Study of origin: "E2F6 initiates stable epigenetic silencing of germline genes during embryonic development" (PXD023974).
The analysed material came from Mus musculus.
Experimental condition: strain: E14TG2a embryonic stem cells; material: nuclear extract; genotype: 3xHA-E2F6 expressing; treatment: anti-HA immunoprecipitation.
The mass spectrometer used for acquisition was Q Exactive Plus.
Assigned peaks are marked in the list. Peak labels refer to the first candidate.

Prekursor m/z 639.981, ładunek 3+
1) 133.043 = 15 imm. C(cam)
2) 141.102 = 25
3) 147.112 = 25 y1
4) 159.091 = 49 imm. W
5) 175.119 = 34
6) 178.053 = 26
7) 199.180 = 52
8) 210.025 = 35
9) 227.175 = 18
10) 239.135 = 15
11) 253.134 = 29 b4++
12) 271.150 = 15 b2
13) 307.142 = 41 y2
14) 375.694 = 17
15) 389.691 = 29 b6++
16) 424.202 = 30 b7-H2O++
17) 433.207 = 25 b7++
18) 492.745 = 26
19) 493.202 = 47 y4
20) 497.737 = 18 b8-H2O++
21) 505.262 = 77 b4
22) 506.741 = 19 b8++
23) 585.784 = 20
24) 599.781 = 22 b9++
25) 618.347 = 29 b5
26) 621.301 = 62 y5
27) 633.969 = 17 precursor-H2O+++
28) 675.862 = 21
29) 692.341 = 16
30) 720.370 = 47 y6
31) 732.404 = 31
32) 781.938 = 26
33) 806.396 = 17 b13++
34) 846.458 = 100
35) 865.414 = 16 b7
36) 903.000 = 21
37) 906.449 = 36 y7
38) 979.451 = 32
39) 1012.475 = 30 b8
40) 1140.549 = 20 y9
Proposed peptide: NRPHIC[Carbamidomethyl]SFWVKGEC[Carbamidomethyl]K - 99%
Mods: carbamidomethylation on C6 and carbamidomethylation on C14
Theoretical neutral mass: 1916.9138 Da
Intensity explained: 58%
Protein match: Pre-mRNA-splicing factor RBM22 (Rbm22, Q8BHS3)
Position in protein: 160-174
Precursor neutral mass: 1916.921 Da